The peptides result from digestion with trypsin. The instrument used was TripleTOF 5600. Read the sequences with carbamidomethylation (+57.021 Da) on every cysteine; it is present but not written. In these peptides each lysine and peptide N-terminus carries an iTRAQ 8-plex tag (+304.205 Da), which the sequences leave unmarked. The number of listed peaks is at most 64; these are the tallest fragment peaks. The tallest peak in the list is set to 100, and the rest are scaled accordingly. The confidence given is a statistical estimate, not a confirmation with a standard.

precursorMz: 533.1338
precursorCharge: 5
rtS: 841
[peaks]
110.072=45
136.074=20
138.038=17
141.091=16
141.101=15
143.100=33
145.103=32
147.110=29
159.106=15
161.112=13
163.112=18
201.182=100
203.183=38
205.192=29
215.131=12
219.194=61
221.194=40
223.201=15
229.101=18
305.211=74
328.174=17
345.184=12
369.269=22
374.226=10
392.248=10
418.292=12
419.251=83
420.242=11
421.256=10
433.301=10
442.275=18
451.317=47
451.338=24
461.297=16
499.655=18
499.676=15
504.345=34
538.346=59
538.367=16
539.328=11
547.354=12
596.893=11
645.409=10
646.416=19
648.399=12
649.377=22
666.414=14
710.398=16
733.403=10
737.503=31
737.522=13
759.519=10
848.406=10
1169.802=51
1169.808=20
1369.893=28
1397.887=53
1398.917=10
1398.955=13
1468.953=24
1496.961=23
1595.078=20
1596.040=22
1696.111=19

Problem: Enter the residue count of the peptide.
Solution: 13 residues in total.

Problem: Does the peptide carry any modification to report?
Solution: No reportable modification.

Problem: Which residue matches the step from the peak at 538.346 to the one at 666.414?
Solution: With a residue mass of 128.059, glutamine (Q) matches the gap of 128.068.

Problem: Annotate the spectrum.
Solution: 419.251 = y5-NH3^2+; 305.211 = intact tag; 538.346 = y2; 1397.887 = b4; 451.317 = y1; 1369.893 = a4; 1496.961 = b5; 649.377 = y3-NH3; 1596.040 = b6; 369.269 = b1^2+; 1169.808 = b2; 499.655 = b5^3+; 666.414 = y3; 737.522 = b1; 648.399 = y3-H2O; 433.301 = y1-H2O

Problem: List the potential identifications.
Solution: KKPMVVVLSTQSK
Conf.: 99%

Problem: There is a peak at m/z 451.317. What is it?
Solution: You are looking at y1 at m/z 451.317, which corresponds to the last residue (K), charge 1+.

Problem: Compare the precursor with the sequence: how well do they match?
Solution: Taking 533.1412 as the calculated m/z, the error equals -13.9 ppm.